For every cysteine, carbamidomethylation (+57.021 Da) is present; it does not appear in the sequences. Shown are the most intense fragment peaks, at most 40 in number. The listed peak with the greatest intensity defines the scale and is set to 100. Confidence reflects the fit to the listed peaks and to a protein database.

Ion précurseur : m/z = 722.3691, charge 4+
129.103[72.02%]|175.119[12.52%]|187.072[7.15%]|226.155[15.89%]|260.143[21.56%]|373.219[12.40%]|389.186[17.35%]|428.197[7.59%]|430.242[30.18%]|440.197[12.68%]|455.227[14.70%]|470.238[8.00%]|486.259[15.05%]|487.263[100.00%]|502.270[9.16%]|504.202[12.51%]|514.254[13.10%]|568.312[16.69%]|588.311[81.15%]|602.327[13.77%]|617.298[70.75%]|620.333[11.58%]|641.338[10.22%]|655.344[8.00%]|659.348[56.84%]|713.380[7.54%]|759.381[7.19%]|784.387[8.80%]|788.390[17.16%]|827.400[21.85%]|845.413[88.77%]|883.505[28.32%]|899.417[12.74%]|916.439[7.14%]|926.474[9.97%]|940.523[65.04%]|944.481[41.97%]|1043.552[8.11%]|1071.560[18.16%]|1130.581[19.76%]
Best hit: MKELDPKNDISEDKLSVVGEATGGPTR [99%]
PTMs: none; Calculated mass: 2885.4441 Da; Precursor error: +1.1 ppm; Explained intensity: 71%; Bond coverage: 15 of 26; From protein: Endothelial zinc finger protein induced by tumor necrosis factor alpha (ZNF71, Q9NQZ8); Position in protein: 1-27; Taxon: Homo sapiens
Peak annotations:
129.103[72.02%] <?>|175.119[12.52%] <y(1)>|187.072[7.15%] <internal GE>|226.155[15.89%] <internal PK>|260.143[21.56%] <b(2)>|373.219[12.40%] <y(3)>|389.186[17.35%] <b(3)>|428.197[7.59%] <?>|430.242[30.18%] <y(4)>|440.197[12.68%] <?>|455.227[14.70%] <internal DPKN>|470.238[8.00%] <y(5)-NH3>|486.259[15.05%] <internal KELD>|487.263[100.00%] <y(5)>|502.270[9.16%] <b(4)>|504.202[12.51%] <?>|514.254[13.10%] <?>|568.312[16.69%] <internal PKNDI>|588.311[81.15%] <y(6)>|602.327[13.77%] <?>|617.298[70.75%] <b(5)>|620.333[11.58%] <?>|641.338[10.22%] <y(7)-H2O>|655.344[8.00%] <internal PKNDIS>|659.348[56.84%] <y(7)>|713.380[7.54%] <?>|759.381[7.19%] <?>|784.387[8.80%] <?>|788.390[17.16%] <y(8)>|827.400[21.85%] <y(9)-H2O>|845.413[88.77%] <y(9)>|883.505[28.32%] <?>|899.417[12.74%] <?>|916.439[7.14%] <?>|926.474[9.97%] <y(10)-H2O>|940.523[65.04%] <?>|944.481[41.97%] <y(10)>|1043.552[8.11%] <y(11)>|1071.560[18.16%] <?>|1130.581[19.76%] <y(12)>

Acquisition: Material from Homo sapiens was analysed. Digest: trypsin. Fragmentation: HCD.